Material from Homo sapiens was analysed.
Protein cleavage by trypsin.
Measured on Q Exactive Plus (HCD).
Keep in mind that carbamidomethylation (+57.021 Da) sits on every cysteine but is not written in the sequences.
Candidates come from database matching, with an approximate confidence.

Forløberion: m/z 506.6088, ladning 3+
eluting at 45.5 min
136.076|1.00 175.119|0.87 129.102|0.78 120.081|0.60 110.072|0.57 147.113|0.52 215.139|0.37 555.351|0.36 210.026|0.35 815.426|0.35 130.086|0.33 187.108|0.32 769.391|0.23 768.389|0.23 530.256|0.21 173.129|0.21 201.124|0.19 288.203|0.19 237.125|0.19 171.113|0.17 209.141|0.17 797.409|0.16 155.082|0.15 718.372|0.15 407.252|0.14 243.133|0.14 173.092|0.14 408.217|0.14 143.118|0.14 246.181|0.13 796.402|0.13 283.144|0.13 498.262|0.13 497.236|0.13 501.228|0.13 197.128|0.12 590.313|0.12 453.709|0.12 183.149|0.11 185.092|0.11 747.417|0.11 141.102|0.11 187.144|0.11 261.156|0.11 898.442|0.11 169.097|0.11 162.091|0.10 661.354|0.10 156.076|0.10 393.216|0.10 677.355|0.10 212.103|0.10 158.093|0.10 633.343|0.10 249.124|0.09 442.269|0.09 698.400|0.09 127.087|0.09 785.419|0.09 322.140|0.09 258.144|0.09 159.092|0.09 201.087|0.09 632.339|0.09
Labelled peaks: y1+ (147.113) | y2+ (246.181) | y6+ (590.313) | y7+ (661.354) | y8+ (718.372) | y9+ (815.426) | y9++ (408.217) | b4+ (442.269) | b5+ (555.351) | y1-H2O+ (129.102) | y1-NH3+ (130.086) | y9-H2O+ (797.409)
Possible identities: {"KIAELM[+15.9949]PGASGAEVK with an M+1 precursor": "90%"}
Mods: oxidation on M6
Calculated monoisotopic mass: 1515.7967 Da
Order not fixed by the main ion series: K1-E4, S10-E13